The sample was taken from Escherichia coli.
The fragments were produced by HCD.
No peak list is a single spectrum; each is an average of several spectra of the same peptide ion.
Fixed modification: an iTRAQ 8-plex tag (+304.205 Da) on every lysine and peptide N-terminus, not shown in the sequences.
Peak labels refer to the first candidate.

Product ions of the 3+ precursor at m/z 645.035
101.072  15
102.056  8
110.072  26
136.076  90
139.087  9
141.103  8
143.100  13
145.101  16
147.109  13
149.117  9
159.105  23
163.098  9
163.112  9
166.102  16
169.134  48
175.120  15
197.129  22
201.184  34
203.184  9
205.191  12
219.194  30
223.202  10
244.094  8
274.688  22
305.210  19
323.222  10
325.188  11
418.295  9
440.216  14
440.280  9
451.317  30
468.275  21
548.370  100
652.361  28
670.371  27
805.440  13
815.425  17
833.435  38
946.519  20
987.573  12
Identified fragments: imm. Q (101.07) | imm. Y (136.08) | internal-PV-CO (169.13) | internal-PV (197.13) | internal-QD (244.09) | y2 2+ (274.69) | tag ion (305.21) | internal-PVQ (325.19) | internal-PVQD (440.22) | a1 (440.28) | y1 (451.32) | b1 (468.28) | y2 (548.37) | b3-H2O (652.36) | b3 (670.37) | a4 (805.44) | b4-H2O (815.43) | b4 (833.44) | b5 (946.52) | y6 (987.57)
Proposed sequence: YTTYIPVQDPK (confidence 99%)
Monoisotopic mass: 1932.0818 Da
Matched intensity: 66%
Protein: ATP-dependent zinc metalloprotease FtsH (ftsH, P0AAI3)
Organism: Escherichia coli